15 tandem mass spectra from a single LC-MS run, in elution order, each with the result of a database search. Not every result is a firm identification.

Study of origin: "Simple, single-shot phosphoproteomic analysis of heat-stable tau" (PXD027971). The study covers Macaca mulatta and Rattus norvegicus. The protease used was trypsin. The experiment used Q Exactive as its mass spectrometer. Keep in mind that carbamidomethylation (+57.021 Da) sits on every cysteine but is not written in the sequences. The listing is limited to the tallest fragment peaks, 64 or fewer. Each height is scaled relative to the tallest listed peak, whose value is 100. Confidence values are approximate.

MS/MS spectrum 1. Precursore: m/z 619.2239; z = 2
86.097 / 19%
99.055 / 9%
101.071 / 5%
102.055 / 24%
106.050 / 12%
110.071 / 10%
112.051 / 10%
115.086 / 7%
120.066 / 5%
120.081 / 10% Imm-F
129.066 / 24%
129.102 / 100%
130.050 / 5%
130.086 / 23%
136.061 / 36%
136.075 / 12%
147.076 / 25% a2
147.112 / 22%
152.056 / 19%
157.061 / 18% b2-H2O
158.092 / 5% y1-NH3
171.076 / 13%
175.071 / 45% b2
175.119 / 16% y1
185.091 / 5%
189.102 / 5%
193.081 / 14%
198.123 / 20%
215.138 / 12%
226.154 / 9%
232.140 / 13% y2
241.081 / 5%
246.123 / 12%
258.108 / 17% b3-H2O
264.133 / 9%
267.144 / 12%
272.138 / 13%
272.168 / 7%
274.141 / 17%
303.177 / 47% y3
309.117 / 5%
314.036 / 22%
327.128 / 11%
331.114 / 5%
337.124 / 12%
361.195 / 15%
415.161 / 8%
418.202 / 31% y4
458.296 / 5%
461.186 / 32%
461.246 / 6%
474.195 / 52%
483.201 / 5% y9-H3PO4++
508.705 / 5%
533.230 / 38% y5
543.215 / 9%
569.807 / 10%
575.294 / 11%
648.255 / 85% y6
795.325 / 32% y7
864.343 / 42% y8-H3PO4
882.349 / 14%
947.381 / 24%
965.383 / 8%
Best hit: SSTS(ph)FDDDAGR
Confidence: 60%
Close rivals: SST(ph)SFDDDAGR (35%)
Protein: Protein piccolo (Pclo, Q9JKS6)
Taxon: Rattus norvegicus

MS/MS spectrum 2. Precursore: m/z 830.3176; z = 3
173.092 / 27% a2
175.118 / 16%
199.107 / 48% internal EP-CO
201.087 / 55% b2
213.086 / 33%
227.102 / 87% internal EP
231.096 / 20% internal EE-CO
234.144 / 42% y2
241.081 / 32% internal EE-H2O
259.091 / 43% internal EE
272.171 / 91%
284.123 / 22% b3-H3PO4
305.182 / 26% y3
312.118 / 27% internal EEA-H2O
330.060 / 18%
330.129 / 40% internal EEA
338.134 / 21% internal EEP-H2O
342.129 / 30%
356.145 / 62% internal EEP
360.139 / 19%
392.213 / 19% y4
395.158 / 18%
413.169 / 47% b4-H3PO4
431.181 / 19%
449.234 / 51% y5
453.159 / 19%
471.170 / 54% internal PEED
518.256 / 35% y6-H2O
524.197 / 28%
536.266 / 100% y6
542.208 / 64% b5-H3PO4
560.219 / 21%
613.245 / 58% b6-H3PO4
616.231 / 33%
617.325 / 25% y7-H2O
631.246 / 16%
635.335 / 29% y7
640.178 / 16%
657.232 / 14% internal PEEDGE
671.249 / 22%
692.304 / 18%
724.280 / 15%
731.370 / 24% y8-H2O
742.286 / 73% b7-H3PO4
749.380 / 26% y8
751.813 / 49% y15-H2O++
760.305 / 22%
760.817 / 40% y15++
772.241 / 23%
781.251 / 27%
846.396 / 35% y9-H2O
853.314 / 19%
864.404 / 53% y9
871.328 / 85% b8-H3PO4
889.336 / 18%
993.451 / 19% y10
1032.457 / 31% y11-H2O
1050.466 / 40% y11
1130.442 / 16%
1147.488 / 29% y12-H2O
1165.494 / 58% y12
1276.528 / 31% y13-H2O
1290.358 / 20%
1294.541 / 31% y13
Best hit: AET(ph)EEAEEPEEDGEDNVSGSASK
Confidence: 99%
Close rivals: none close
Share of listed intensity explained: 74%
Protein: Microtubule-associated protein 1B (Map1b, P15205)
Taxon: Rattus norvegicus
Order not shown by the fragments: A1-E2, T3-E8, P9-E10, S22-K23

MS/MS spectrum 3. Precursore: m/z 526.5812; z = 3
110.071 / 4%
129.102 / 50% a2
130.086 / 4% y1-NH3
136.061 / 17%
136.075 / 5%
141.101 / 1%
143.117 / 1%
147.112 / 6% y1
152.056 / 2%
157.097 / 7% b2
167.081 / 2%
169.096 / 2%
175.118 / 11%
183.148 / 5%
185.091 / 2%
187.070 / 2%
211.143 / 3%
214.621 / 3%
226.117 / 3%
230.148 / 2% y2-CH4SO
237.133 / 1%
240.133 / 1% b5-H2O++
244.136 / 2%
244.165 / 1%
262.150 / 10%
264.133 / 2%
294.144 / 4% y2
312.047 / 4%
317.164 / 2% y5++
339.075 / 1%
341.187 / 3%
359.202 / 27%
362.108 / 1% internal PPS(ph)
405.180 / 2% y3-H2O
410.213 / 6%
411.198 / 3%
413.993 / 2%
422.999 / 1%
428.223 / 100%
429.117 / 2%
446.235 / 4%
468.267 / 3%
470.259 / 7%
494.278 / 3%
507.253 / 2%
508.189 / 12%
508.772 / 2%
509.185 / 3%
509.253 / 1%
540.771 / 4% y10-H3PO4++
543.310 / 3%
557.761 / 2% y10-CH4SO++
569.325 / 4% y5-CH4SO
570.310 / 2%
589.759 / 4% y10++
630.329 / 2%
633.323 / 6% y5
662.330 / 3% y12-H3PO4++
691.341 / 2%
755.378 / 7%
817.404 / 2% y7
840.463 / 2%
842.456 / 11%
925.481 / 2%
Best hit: GVDKPPS(ph)PSPIEM(ox)K
Confidence: 85%
Close rivals: GVDKPPSPS(ph)PIEM(ox)K (5%)
Share of listed intensity explained: 26%
Protein: BCL11 transcription factor A (Bcl11a, A0A8I6ATN1)
Taxon: Rattus norvegicus
Order not shown by the fragments: G1-V2, D3-K4, P5-S7, P8-S9, P10-E12

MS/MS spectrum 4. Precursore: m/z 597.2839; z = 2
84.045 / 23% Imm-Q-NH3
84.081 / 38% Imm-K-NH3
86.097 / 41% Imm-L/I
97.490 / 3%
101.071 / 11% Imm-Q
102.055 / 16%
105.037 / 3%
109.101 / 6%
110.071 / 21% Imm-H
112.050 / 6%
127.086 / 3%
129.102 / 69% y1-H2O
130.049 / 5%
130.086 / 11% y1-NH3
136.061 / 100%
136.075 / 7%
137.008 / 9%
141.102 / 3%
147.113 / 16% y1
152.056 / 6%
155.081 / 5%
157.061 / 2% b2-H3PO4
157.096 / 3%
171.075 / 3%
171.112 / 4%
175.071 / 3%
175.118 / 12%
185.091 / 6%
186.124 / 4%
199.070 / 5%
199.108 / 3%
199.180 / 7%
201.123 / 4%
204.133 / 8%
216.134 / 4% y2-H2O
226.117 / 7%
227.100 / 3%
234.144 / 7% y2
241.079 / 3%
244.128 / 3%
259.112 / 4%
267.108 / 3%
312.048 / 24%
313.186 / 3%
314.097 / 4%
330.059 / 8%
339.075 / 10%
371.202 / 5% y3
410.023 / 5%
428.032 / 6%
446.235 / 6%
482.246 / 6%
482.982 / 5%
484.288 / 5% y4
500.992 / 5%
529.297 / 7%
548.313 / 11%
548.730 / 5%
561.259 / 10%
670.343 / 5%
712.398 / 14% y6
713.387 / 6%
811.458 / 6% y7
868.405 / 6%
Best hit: S(ph)SQVDILHSK
Confidence: 80%
Close rivals: SS(ph)QVDILHSK (20%)
Protein: Ermin (Ermn, Q5RJL0)
Taxon: Rattus norvegicus

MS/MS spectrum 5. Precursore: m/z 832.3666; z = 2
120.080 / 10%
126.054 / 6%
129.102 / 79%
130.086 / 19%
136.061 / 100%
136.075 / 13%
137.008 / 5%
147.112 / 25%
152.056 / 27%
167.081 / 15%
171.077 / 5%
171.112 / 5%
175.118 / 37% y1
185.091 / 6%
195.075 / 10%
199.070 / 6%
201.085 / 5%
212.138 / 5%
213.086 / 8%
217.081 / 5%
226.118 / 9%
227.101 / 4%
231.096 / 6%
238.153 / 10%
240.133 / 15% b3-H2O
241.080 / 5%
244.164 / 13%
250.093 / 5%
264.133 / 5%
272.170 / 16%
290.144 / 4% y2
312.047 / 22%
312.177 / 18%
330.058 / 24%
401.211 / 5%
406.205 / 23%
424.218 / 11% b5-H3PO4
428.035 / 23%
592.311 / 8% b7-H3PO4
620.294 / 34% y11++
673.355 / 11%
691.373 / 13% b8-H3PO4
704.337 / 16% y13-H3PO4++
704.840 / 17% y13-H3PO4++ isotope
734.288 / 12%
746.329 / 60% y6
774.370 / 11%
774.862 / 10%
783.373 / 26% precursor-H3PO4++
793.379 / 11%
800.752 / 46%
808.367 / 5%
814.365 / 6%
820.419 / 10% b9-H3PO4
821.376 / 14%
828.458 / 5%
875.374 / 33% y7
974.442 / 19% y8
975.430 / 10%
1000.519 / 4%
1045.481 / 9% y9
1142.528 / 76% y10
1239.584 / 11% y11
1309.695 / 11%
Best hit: GTVS(ph)PPAVEPETEDR
Confidence: 98%
Close rivals: none close
Share of listed intensity explained: 37%
Order not shown by the fragments: G1-S4, P10-E13

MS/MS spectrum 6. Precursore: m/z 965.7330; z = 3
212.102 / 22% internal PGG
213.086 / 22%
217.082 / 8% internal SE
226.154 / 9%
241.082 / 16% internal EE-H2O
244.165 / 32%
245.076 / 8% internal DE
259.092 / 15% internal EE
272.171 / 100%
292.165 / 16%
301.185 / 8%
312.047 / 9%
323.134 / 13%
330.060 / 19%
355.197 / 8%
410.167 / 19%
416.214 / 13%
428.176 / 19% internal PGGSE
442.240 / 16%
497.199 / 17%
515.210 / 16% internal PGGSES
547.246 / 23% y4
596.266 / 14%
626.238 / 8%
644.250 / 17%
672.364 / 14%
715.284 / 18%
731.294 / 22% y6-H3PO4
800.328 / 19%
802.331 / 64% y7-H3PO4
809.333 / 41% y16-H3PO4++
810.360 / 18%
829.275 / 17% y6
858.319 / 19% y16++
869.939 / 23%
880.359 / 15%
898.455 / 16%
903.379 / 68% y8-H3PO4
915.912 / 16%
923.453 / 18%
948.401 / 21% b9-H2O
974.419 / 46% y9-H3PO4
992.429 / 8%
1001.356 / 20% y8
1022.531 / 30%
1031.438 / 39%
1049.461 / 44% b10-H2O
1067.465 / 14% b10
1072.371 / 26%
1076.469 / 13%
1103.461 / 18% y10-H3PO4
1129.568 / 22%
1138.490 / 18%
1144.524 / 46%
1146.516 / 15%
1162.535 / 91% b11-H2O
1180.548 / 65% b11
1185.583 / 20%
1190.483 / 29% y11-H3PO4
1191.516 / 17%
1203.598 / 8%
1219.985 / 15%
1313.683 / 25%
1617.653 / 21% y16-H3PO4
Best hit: EPASSIHDETLPGGSESEATAS(ph)DEENR
Confidence: 90%
Close rivals: none close
Share of listed intensity explained: 48%
Order not shown by the fragments: E1-T10, P12-A19, T20-A21, S22-D23, E24-R27

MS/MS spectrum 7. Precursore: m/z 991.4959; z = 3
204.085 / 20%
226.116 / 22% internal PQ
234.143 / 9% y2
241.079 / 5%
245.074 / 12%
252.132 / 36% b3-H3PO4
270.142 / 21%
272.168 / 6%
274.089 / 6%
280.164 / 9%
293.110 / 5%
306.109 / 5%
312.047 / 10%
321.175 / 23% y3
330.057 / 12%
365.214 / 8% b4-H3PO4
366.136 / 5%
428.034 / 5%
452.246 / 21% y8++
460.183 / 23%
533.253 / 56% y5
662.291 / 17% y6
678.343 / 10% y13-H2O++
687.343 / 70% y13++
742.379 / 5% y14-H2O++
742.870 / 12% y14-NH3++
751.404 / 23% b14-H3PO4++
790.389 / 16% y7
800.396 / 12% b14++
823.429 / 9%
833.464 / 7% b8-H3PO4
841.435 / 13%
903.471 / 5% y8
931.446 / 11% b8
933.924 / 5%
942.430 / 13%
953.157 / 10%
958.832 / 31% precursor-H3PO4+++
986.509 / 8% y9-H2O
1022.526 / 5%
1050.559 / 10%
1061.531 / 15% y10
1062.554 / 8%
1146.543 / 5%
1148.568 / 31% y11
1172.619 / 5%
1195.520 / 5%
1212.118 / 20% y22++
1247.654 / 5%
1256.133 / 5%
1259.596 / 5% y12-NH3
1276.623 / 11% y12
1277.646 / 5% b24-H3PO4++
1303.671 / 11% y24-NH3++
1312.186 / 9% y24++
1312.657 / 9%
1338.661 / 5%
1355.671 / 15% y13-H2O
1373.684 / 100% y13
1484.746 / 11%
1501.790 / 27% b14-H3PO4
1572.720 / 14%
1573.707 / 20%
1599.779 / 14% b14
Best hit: T(ph)PALSPQRPLTTQQPQSGTLKEPDSSK
Confidence: 55%
Close rivals: TPALS(ph)PQRPLTTQQPQSGTLKEPDSSK (45%)
Protein: Synapsin-2 (Syn2, Q63537)
Taxon: Rattus norvegicus

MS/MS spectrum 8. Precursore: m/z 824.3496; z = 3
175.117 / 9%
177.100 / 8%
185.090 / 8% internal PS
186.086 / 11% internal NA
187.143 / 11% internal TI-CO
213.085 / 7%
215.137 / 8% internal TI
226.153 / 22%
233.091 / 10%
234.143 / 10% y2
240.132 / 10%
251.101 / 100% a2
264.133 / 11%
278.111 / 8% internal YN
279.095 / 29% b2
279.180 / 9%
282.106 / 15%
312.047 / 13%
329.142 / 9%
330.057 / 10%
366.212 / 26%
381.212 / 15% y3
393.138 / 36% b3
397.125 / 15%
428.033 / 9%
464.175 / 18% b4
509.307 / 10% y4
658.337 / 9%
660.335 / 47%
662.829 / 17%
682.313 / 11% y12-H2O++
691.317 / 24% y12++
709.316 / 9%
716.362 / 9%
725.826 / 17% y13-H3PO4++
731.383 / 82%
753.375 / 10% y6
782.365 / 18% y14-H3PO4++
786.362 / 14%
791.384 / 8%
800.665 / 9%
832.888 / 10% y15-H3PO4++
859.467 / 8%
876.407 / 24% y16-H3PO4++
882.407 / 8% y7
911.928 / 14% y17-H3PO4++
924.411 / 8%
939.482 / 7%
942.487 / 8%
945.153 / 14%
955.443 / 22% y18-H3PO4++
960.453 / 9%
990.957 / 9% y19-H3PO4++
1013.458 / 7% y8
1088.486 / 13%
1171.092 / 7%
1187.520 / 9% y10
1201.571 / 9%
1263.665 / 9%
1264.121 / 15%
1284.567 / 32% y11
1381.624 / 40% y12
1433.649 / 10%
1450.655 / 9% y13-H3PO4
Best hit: DYNASASTIS(ph)PPSSMEEDKFSK
Confidence: 99%
Close rivals: none close
Share of listed intensity explained: 51%
Protein: Microtubule-associated protein 1B (Map1b, P15205)
Taxon: Rattus norvegicus
Order not shown by the fragments: D1-Y2, S5-S10, E17-D18, S21-K22

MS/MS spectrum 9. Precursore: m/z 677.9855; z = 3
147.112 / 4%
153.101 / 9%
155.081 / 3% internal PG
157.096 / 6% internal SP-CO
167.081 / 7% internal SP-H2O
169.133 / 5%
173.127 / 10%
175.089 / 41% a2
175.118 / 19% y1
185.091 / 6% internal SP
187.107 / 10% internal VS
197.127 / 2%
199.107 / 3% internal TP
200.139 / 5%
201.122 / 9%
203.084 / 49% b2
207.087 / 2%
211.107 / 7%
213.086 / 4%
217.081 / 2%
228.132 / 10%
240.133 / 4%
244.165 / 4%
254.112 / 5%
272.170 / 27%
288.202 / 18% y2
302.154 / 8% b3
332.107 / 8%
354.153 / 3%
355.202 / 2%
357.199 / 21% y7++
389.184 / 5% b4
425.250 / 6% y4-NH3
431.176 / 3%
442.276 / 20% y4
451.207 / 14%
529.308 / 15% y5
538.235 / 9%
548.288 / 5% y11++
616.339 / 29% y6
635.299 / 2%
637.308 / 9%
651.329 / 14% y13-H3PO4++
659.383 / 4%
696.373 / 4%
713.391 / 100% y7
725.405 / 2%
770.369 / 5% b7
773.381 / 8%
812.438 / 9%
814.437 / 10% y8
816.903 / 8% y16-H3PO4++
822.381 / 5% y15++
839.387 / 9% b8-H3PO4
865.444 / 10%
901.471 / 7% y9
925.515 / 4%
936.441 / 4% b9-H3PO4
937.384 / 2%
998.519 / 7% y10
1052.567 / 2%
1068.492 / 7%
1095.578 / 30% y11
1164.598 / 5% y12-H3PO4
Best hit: AMVSPFHS(ph)PPSTPSSPGIR
Confidence: 99%
Close rivals: none close
Share of listed intensity explained: 69%
Protein: RCSD domain containing 1 (Rcsd1, A0A8I5YCC4)
Taxon: Rattus norvegicus
Order not shown by the fragments: A1-M2, P5-H7, P16-G17

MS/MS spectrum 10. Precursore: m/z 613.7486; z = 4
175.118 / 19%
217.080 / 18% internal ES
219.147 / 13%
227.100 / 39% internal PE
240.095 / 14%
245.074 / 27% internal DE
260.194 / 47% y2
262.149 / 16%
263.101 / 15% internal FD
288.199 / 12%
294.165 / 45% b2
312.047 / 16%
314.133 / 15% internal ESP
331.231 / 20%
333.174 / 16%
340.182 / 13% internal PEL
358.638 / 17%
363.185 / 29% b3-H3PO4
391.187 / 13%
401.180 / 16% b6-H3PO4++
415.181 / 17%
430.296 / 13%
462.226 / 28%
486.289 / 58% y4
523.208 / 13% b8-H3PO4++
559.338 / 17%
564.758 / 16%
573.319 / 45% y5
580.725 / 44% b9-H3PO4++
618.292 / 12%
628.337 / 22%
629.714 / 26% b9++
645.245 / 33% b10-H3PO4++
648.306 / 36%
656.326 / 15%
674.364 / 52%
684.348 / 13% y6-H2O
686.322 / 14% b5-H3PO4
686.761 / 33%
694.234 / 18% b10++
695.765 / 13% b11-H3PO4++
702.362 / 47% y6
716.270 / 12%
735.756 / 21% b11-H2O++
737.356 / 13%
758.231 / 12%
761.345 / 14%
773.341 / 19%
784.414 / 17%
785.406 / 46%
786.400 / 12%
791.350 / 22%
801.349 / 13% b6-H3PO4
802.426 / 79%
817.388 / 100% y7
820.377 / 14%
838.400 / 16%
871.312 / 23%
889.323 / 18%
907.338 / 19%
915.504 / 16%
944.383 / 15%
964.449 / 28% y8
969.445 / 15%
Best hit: RHS(ph)WHDEDDETFDESPELK
Confidence: 99%
Close rivals: none close
Share of listed intensity explained: 49%
Protein: Protein piccolo (Pclo, Q9JKS6)
Taxon: Rattus norvegicus
Order not shown by the fragments: R1-H2, S3-D9, P16-E17, L18-K19

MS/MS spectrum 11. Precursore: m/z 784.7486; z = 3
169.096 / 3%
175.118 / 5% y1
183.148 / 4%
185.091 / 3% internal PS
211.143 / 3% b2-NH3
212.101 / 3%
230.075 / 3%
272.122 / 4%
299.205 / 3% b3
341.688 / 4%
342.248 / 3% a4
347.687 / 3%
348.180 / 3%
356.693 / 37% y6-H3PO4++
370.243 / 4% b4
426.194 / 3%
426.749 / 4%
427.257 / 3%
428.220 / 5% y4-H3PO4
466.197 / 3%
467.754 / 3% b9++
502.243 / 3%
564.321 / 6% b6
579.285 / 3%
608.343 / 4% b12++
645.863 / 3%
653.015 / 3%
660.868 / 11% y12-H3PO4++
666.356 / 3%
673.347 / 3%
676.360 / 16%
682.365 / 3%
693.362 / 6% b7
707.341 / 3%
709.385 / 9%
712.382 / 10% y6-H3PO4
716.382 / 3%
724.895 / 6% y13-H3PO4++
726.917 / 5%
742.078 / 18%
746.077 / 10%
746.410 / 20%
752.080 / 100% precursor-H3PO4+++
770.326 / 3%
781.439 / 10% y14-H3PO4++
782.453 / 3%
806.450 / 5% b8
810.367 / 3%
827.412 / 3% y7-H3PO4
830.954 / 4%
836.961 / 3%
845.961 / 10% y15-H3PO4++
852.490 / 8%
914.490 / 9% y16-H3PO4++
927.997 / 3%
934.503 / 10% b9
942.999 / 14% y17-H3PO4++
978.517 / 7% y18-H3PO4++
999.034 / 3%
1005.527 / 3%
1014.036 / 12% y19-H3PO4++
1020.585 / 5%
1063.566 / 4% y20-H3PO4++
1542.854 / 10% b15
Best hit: KVAAGHELQPLAIVDQRPSS(ph)R
Confidence: 55%
Close rivals: KVAAGHELQPLAIVDQRPS(ph)SR (45%)
Protein: Gap junction alpha-1 protein (Gja1, P08050)
Taxon: Rattus norvegicus

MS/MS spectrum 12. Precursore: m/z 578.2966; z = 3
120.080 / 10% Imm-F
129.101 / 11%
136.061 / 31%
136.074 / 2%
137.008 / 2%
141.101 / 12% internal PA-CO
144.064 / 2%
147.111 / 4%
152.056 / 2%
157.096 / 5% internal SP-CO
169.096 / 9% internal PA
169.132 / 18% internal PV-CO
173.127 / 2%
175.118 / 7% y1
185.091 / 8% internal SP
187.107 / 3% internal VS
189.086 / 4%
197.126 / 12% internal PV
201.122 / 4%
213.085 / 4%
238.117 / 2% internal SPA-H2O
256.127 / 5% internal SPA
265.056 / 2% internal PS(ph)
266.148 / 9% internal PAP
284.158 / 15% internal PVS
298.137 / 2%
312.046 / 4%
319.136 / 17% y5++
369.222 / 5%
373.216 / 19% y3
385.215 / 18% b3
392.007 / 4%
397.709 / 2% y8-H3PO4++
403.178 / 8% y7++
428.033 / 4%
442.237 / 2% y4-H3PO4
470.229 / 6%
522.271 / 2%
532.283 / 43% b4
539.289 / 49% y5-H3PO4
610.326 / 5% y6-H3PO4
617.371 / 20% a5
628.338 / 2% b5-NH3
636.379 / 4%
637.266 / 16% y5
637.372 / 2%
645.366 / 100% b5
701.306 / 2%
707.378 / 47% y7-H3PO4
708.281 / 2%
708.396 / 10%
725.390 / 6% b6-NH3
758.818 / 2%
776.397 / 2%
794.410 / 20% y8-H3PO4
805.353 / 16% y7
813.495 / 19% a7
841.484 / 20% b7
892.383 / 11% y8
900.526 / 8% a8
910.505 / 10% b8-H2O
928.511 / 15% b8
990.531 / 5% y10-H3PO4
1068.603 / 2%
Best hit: RIDFIPVSPAPS(ph)PTR
Confidence: 99%
Close rivals: none close
Share of listed intensity explained: 83%
Order not shown by the fragments: R1-D3, P6-V7, P9-A10, P11-S12, P13-T14

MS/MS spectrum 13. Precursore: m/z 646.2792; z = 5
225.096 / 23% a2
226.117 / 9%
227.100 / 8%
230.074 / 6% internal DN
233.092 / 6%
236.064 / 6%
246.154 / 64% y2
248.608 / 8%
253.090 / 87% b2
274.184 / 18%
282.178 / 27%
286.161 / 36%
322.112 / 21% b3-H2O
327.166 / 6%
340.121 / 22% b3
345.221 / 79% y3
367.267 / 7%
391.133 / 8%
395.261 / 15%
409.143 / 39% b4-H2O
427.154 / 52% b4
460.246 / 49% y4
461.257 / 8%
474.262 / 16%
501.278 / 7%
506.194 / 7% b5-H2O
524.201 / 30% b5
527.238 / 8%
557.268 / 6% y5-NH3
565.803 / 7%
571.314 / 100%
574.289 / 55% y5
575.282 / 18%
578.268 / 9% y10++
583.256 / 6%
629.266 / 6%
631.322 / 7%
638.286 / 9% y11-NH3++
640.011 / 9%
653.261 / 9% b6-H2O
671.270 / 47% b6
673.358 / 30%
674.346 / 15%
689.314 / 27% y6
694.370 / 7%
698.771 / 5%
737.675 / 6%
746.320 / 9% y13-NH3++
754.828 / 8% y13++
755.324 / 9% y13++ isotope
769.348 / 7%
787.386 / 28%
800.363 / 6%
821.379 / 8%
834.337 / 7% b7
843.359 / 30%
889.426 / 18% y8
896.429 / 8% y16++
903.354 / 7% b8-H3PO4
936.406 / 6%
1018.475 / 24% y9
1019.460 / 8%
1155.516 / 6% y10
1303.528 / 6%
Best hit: DHSSPFYS(ph)PSHNGLLTDHHESLDNDVAR
Confidence: 80%
Close rivals: DHSSPFYSPS(ph)HNGLLTDHHESLDNDVAR (5%)

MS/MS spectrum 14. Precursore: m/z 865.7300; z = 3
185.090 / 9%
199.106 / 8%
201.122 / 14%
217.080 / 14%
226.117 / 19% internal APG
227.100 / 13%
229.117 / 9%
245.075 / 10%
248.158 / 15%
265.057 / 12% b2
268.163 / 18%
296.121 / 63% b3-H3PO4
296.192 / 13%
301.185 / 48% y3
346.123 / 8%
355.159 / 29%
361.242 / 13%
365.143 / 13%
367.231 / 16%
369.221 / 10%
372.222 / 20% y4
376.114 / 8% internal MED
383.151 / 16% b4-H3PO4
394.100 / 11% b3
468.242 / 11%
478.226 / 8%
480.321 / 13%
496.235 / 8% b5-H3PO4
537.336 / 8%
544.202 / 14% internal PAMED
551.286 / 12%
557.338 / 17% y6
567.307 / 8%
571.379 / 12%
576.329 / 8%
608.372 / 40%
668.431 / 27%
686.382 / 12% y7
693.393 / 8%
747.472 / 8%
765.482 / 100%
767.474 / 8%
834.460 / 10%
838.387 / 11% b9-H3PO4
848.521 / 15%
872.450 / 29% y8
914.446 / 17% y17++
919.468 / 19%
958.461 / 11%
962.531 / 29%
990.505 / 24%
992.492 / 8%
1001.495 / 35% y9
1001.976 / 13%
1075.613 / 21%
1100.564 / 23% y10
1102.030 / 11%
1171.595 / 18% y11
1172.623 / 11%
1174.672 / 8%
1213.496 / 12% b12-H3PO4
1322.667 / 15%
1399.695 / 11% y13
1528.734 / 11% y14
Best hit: S(ph)PESLSSPAMEDLAVEWEGKAPGK
Confidence: 85%
Close rivals: SPESLSS(ph)PAMEDLAVEWEGKAPGK (5%)
Share of listed intensity explained: 38%
Order not shown by the fragments: S1-P2, S4-S7, P8-M10, D12-L13, G19-K20, P22-K24

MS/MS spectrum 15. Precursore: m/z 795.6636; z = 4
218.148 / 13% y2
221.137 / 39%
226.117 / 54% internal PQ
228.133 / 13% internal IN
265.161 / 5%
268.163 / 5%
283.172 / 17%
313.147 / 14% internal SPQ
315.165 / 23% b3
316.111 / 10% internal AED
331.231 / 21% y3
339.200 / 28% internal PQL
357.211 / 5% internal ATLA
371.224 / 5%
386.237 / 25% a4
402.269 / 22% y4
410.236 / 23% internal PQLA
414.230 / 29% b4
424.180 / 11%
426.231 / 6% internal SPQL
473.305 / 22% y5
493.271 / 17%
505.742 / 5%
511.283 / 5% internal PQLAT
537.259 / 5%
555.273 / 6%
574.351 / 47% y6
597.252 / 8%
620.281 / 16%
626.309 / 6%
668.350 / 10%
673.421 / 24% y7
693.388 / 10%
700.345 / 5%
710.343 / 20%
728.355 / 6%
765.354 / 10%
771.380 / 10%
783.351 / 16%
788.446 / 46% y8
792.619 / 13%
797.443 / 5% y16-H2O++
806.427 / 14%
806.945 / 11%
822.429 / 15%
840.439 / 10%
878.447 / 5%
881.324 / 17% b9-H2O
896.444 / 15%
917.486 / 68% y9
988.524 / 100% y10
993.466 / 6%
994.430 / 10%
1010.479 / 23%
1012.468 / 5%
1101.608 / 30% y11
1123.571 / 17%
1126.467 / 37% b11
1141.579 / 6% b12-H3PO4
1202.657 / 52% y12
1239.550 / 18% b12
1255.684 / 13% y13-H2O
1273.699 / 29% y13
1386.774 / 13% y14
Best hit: LSNVSSS(ph)GSINLLESPQLATLAEDVTAALAK
Confidence: 30%
Close rivals: LSNVSS(ph)SGSINLLESPQLATLAEDVTAALAK (30%); LSNVS(ph)SSGSINLLESPQLATLAEDVTAALAK (20%); LSNVSSSGS(ph)INLLESPQLATLAEDVTAALAK (10%)